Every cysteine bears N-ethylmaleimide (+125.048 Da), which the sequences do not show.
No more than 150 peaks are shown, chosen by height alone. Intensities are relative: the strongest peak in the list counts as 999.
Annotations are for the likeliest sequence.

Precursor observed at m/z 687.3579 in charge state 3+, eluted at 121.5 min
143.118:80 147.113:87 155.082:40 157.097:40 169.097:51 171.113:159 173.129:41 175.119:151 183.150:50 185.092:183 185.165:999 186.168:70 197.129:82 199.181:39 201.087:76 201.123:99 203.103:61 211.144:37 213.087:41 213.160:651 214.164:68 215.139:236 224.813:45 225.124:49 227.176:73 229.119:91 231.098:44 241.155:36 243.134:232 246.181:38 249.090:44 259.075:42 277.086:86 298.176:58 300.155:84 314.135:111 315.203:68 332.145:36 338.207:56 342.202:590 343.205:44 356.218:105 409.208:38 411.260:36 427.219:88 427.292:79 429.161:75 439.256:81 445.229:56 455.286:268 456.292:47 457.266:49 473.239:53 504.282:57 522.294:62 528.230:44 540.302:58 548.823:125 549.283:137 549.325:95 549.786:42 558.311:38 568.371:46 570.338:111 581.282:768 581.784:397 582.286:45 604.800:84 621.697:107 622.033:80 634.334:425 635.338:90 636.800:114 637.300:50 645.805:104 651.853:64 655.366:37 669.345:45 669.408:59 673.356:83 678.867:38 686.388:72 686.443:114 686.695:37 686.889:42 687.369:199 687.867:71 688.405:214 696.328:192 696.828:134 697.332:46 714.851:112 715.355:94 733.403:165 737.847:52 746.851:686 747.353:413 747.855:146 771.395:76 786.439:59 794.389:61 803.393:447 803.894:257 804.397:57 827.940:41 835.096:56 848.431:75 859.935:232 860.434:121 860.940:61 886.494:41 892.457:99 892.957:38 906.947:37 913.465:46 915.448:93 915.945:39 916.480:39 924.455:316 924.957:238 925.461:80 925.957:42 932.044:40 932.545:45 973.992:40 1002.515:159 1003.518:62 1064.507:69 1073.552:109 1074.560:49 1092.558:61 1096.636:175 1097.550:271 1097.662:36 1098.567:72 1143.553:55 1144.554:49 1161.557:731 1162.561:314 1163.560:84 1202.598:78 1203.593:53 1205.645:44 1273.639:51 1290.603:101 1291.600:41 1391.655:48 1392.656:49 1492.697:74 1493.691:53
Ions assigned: a2 at 185.17, y10^2 at 581.28, y10 at 1161.56, y13^2 at 746.85, b2 at 213.16, b3 at 342.20, y14^2 at 803.39, y5 at 634.33, y13^2 M+1 at 747.35, y10^2 M+1 at 581.78, y16^2 at 924.46, y10 M+1 at 1162.56, b4 at 455.29, y14^2 M+1 at 803.89, y16^2 M+1 at 924.96, int IT at 215.14, y15^2 at 859.94, int EL at 243.13, y12^2 at 696.33, int PS at 185.09, y6 at 733.40, y1 at 175.12, y13^2 M+2 at 747.86, y10-64^2 at 549.28, y12^2 M+1 at 696.83, y15^2 M+1 at 860.43, y11-18^2 at 636.80, y13-64^2 at 714.85, int EPS at 314.14, y5-64 at 570.34, int ELI at 356.22, y11^2 at 645.81, y11 at 1290.60, int VE-28 at 201.12, y16-64^2 at 892.46, y13-64^2 M+1 at 715.36, y16-18^2 at 915.45, int VE at 229.12, y5 M+1 at 635.34, y10 M+2 at 1163.56, int VP at 197.13, y16^2 M+2 at 925.46, a4 at 427.29, y14-64^2 at 771.40, y7 at 848.43, int PSED at 429.16, y13 at 1492.70, int LI at 227.18, a2 M+1 at 186.17, y9 at 1064.51, b2 M+1 at 214.16, int TT at 203.10, y14-18^2 at 794.39, y15^2 M+2 at 860.94, y6-64 at 669.41, y14^2 M+2 at 804.40, int ELI-18 at 338.21, int ITTE at 445.23, y10-18 at 1143.55, y13 M+1 at 1493.69, y13-18^2 at 737.85, y11-18^2 M+1 at 637.30, int ELIT at 457.27, int EL-18 at 225.12, y12 M+1 at 1392.66, y10-18 M+1 at 1144.55, y12 at 1391.66, b4 M+1 at 456.29, b5 at 568.37, y12^2 M+2 at 697.33, y10^2 M+2 at 582.29, b3 M+1 at 343.21, int TE at 231.10, int PSEDV at 528.23, y10-64^2 M+1 at 549.79, y16^2 M+3 at 925.96, int TE-18 at 213.09, y11 M+1 at 1291.60, y15-64^2 at 827.94, y17^2 at 973.99, int PS-28 at 157.10, y16-18^2 M+1 at 915.95, int LI-28 at 199.18, y16-64^2 M+1 at 892.96, int TTE at 332.15
Peptide candidates:
1. LVELITTEPSEDVPM[Oxidation]SKR, 0.99
PTMs: oxidation on M15 | Molecular formula: C88H150N22O32S | Bond coverage: 13 of 17 | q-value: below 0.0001 | From protein: Fiery mountain, isoform D (fmt, M9PEH8) | Protein's organism: Drosophila melanogaster

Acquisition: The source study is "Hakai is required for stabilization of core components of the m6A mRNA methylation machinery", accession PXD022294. This one is from Drosophila melanogaster. Digestion: trypsin. Instrument: Q Exactive Plus; fragmentation: HCD.